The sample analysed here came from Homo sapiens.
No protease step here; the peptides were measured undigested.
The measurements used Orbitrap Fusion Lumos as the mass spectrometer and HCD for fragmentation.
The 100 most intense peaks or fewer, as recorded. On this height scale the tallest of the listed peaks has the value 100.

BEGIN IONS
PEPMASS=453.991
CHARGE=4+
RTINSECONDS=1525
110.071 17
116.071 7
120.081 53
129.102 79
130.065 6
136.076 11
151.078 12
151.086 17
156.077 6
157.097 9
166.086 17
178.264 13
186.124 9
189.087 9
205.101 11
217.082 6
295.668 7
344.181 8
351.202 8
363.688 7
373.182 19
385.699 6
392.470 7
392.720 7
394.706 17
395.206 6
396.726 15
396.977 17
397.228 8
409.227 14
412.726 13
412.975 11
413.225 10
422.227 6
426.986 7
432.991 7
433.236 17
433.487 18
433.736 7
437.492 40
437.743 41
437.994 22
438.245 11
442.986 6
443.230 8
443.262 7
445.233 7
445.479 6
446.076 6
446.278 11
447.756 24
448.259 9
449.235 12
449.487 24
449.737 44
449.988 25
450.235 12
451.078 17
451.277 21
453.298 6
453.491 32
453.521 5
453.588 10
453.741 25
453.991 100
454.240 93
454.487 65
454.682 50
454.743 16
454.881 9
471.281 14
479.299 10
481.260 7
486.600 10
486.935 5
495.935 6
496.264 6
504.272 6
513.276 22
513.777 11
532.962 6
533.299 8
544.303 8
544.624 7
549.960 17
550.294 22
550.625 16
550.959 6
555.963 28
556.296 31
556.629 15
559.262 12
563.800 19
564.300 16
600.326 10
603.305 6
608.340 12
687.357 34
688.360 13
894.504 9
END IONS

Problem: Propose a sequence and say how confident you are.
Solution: SERWKTMSAKEKGKF
Confidence: 99%

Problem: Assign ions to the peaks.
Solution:
* 166.086 = y1
* 351.202 = y3
* 479.299 = y4
* 608.340 = y5
* 894.504 = y8
* 447.756 = y8(2+)
* 513.276 = y9(2+)
* 563.800 = y10(2+)
* 532.962 = y13(3+)
* 217.082 = b2
* 373.182 = b3
* 559.262 = b4
* 687.357 = b5
* 344.181 = b5(2+)
* 394.706 = b6(2+)
* 603.305 = b10(2+)
* 549.960 = b14(3+)
* 295.668 = y5-H2O(2+)
* 504.272 = y9-H2O(2+)
* 385.699 = b6-H2O(2+)
* 189.087 = a2
* 449.487 = parent-H2O(4+)
* 449.737 = parent-NH3(4+)
* 453.991 = parent(4+)
* 443.262 = int(KEKG)
* 471.281 = int(RWK)
* 600.326 = int(ERWK)
* 120.081 = Imm-F
* 395.206 = b6(2+)+i
* 448.259 = y8(2+)+i
* 449.988 = parent-NH3(4+)+i
* 450.235 = parent-NH3(4+)+2i
* 454.240 = parent(4+)+i
* 454.487 = parent(4+)+2i
* 513.777 = y9(2+)+i
* 533.299 = y13(3+)+i
* 550.294 = b14(3+)+i
* 550.625 = b14(3+)+2i
* 550.959 = b14(3+)+3i
* 564.300 = y10(2+)+i
* 688.360 = b5+i

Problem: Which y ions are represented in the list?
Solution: y1, y3, y4, y5, y8, y9, y10 and y13.